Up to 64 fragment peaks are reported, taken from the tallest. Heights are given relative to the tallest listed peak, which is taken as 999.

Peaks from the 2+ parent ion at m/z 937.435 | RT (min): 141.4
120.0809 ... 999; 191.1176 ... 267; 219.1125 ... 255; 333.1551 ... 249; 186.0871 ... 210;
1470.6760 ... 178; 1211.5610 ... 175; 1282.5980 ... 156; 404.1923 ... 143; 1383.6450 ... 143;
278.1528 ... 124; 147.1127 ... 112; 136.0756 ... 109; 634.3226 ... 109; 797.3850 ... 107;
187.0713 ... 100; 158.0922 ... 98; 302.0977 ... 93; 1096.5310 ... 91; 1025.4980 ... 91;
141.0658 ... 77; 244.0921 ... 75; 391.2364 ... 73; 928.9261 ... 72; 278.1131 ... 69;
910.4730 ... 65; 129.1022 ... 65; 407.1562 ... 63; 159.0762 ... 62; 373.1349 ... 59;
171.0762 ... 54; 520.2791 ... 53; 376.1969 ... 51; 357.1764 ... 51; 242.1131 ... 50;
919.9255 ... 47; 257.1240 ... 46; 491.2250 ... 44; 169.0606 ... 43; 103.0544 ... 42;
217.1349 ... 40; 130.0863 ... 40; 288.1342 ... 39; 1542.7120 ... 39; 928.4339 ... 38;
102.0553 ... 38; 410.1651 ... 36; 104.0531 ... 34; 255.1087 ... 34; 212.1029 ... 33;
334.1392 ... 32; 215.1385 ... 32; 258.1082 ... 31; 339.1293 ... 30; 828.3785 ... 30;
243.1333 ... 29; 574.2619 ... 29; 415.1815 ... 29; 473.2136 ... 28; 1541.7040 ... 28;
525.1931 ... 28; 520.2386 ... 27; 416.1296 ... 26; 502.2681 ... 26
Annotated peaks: Imm-F = 120.0809, a2 = 191.1176, b2 = 219.1125, b3 = 333.1551, int(AN) = 186.0871, y13 = 1470.6760, y10 = 1211.5610, y11 = 1282.5980, b4 = 404.1923, y12 = 1383.6450, y2 = 278.1528, y1 = 147.1127, Imm-Y = 136.0756, y5 = 634.3226, y6 = 797.3850, int(AD) = 187.0713, int(AN-CO) = 158.0922, int(DAD) = 302.0977, y9 = 1096.5310, y8 = 1025.4980, int(AS-H2O) = 141.0658, int(NE) = 244.0921, y3 = 391.2364, precursor-NH3^2 = 928.9261, int(YN) = 278.1131, y7 = 910.4730, y1-H2O = 129.1022, int(YNE) = 407.1562, int(AS) = 159.0762, int(ADAD) = 373.1349, y4 = 520.2791, a4 = 376.1969, int(NEL) = 357.1764, int(ANA) = 257.1240, b5 = 491.2250, y1-NH3 = 130.0863, y14+i = 1542.7120, precursor-H2O^2 = 928.4339, Imm-E = 102.0553, Imm-M = 104.0531, int(EL-CO) = 215.1385, int(ADA) = 258.1082, y15^2 = 828.3785, int(EL) = 243.1333, b6-H2O = 574.2619, int(DADL) = 415.1815, b5-H2O = 473.2136, y14 = 1541.7040, int(LYNE) = 520.2386, y4-H2O = 502.2681
Sequence: FANASTADADLYNELMK (prob. 0.99)
Formula: C81H124N20O29S
Theoretical neutral mass: 1872.8564 Da
Cleavages seen: 15 of 16
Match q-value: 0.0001
Protein: Major antigen (Bma-lfi-1.2, A0A4E9EQ38)
Taxon: Brugia malayi
Precursor neutral mass: 1872.855 Da
Order not shown by the fragments: F1-A2

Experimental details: organism=Brugia malayi. Conditions of this sample: material: whole worms; time: adult male; treatment: PNGase F deglycosylation in 18O water; extract: total tryptic peptides (no enrichment). Proteolysis: trypsin. Spectra were acquired on Q Exactive.